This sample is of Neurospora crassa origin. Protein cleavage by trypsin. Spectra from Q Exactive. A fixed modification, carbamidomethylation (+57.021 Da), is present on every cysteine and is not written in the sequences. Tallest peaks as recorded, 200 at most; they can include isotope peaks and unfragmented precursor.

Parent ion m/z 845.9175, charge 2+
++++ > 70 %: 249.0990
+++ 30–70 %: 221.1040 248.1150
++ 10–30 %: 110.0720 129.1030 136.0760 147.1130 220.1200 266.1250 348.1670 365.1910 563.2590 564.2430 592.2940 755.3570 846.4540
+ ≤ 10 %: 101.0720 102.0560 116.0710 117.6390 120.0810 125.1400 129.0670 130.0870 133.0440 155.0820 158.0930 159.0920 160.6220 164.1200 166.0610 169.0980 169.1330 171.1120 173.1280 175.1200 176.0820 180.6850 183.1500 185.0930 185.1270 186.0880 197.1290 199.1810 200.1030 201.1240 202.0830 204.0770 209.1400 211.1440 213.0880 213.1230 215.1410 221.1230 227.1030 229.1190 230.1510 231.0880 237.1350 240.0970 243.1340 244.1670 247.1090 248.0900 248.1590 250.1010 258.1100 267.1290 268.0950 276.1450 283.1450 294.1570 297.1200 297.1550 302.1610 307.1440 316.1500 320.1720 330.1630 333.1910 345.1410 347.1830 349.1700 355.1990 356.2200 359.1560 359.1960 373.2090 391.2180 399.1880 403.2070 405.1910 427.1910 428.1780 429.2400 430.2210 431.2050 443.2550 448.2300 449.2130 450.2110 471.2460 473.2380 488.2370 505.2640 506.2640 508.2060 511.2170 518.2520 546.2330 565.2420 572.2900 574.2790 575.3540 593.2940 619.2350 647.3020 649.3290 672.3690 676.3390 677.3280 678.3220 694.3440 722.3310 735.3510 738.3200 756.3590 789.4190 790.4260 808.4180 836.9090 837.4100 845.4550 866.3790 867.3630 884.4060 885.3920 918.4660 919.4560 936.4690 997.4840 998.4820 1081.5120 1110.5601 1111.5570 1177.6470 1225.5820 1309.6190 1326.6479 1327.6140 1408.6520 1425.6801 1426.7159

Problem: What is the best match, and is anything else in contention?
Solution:
- QHVTDLLEYSNE[Methyl]TK - fairly confident

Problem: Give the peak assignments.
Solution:
101.0720,a1
102.0560,E immonium
110.0720,H immonium
129.1030,y1-H2O
130.0870,y1-NH3
136.0760,Y immonium
147.1130,y1
173.1280,internal VT-CO
201.1240,internal VT
202.0830,internal SN
209.1400,internal HV-CO
215.1410,internal LE-CO
229.1190,internal DL
230.1510,y2-H2O
237.1350,internal HV
240.0970,internal NE[Methyl]-H2O
243.1340,internal LE
248.1150,b2-H2O
248.1590,y2
249.0990,b2-NH3
250.1010,b2-NH3 M+1
258.1100,internal NE[Methyl]
266.1250,b2
267.1290,b2 M+1
316.1500,internal VTD
330.1630,internal TDL
345.1410,internal SNE[Methyl]
347.1830,b3-H2O
348.1670,b3-NH3
349.1700,b3-NH3 M+1
356.2200,internal LLE
359.1560,internal NE[Methyl]T
365.1910,b3
373.2090,y3-H2O
391.2180,y3
448.2300,b4-H2O
449.2130,b4-NH3
471.2460,internal DLLE
488.2370,y4-NH3
505.2640,y4
506.2640,y4 M+1
508.2060,internal YSNE[Methyl]
563.2590,b5-H2O
564.2430,b5-NH3
565.2420,b5-NH3 M+1
574.2790,y5-H2O
592.2940,y5
593.2940,y5 M+1
676.3390,b6-H2O
677.3280,b6-NH3
694.3440,b6
722.3310,b12++
738.3200,y6-NH3
755.3570,y6
756.3590,y6 M+1
789.4190,b7-H2O
790.4260,b7-H2O M+1
836.9090,parent-H2O++
837.4100,parent-H2O++ M+1
866.3790,y7-H2O
867.3630,y7-NH3
884.4060,y7
918.4660,b8-H2O
919.4560,b8-NH3
936.4690,b8
997.4840,y8
998.4820,y8 M+1
1081.5120,b9-H2O
1110.5601,y9
1111.5570,y9 M+1
1225.5820,y10
1309.6190,y11-NH3
1326.6479,y11
1425.6801,b12-H2O

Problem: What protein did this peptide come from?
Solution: Large ribosomal subunit protein uL1 (crp-74, Q7RZS0), residues 11 to 24.